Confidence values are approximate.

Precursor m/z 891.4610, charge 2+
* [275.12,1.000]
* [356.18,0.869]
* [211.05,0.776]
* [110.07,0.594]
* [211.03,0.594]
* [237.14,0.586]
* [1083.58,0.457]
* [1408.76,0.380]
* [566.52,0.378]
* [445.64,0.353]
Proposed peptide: HVHHTSPQNIVNVSGR (possible)
Neutral mass: 1780.907 Da
Peak annotations:
* [275.12,1.000] int. HH
* [356.18,0.869] b3-18
* [211.05,0.776] ?
* [110.07,0.594] immonium H
* [211.03,0.594] ?
* [237.14,0.586] b2
* [1083.58,0.457] y10
* [1408.76,0.380] y13
* [566.52,0.378] ?
* [445.64,0.353] ?

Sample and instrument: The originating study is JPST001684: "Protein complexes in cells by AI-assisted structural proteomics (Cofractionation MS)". The sample material stems from Bacillus subtilis subsp. subtilis str. 168. Sample conditions: strain: 168. enzyme=trypsin. Instrument: Q Exactive.